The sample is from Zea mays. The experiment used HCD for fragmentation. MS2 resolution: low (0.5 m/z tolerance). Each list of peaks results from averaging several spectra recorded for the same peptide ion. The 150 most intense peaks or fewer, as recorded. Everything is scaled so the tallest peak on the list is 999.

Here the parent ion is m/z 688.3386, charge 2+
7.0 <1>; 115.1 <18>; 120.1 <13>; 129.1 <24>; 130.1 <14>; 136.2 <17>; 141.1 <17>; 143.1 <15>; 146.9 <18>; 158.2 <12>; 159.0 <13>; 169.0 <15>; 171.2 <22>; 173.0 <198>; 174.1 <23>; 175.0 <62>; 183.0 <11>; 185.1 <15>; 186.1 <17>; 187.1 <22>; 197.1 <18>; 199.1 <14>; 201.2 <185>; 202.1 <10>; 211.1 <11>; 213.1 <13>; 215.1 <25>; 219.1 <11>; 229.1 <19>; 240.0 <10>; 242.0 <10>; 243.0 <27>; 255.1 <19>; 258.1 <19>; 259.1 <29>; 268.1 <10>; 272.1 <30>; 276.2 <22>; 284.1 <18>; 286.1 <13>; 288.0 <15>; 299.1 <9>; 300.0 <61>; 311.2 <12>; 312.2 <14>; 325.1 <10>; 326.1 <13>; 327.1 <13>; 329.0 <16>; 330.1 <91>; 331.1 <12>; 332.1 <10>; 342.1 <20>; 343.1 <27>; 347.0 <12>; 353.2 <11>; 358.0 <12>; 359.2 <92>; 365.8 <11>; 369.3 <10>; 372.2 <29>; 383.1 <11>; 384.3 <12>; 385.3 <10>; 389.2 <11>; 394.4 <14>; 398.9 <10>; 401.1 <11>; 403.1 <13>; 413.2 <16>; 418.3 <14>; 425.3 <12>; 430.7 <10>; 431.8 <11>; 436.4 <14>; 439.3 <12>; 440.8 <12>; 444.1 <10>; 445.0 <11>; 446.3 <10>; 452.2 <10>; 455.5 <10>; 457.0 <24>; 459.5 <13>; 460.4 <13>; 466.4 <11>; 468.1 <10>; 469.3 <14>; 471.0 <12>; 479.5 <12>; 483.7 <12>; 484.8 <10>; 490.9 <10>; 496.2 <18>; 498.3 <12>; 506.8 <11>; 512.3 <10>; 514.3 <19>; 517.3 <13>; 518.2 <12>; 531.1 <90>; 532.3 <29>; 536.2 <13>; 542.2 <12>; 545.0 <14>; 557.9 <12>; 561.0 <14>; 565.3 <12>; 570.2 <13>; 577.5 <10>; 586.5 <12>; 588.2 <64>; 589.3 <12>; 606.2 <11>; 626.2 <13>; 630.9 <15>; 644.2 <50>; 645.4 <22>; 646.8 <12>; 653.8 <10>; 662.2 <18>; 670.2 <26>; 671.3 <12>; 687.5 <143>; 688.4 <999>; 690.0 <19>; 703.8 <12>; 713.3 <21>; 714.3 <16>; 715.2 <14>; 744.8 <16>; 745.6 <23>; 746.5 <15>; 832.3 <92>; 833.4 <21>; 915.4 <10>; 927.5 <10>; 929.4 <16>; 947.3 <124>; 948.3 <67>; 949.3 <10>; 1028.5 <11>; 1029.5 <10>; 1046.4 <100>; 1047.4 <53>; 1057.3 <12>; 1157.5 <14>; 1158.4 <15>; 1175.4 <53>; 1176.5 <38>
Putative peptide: SLEVDSTIGDSPR
Probability: 99%
PTMs: none; Theoretical neutral mass: 1374.6627 Da; Explained intensity: 35%; Backbone bonds with an ion: 9 of 12
Peaks accounted for: 173.0 = a2, 175.0 = y1, 183.0 = b2-H2O, 201.2 = b2, 255.1 = y2-NH3, 272.1 = y2, 330.1 = b3, 342.1 = y3-NH3, 359.2 = y3, 531.1 = y5, 532.3 = y5+i, 588.2 = y11^2, 626.2 = y6-H2O, 644.2 = y6, 645.4 = y6+i, 832.3 = y8, 833.4 = y8+i, 929.4 = y9-H2O, 947.3 = y9, 948.3 = y9+i, 1028.5 = y10-H2O, 1046.4 = y10, 1047.4 = y10+i, 1157.5 = y11-H2O, 1158.4 = y11-NH3, 1175.4 = y11, 1176.5 = y11+i